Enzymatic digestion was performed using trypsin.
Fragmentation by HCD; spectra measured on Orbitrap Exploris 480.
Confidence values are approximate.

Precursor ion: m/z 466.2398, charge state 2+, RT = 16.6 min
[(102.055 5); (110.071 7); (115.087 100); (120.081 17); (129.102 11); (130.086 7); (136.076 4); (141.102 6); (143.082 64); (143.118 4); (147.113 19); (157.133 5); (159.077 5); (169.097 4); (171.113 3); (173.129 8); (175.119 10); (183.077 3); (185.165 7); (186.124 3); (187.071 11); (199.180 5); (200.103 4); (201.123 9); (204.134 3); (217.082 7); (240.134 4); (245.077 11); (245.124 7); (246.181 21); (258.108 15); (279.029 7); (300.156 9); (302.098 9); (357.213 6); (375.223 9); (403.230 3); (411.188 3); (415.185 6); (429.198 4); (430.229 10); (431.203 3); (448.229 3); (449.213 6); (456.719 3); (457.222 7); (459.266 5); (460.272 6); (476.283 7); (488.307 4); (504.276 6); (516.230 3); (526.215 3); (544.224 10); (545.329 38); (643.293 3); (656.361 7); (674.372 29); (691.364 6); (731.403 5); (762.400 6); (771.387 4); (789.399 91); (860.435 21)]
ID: AADEGLEVK
Estimated confidence: secure, 99%
Mods: none
Share of listed intensity explained: 71%
Precursor neutral mass: 930.465 Da
Stretches of unproven order: none
Peak annotations:
| m/z | ion |
|---|---|
| 102.055 | imm E |
| 115.087 | a2 |
| 129.102 | y1-H2O |
| 130.086 | y1-NH3 |
| 143.082 | b2 |
| 143.118 | int GL-CO |
| 147.113 | y1 |
| 159.077 | int AD-CO |
| 171.113 | int GL |
| 187.071 | int AD |
| 217.082 | int DE-CO |
| 245.077 | int DE |
| 246.181 | y2 |
| 258.108 | b3 |
| 300.156 | int EGL |
| 302.098 | int DEG |
| 357.213 | y3-H2O |
| 375.223 | y3 |
| 415.185 | int DEGL |
| 429.198 | int EGLE |
| 488.307 | y4 |
| 545.329 | y5 |
| 656.361 | y6-H2O |
| 674.372 | y6 |
| 771.387 | y7-H2O |
| 789.399 | y7 |
| 860.435 | y8 |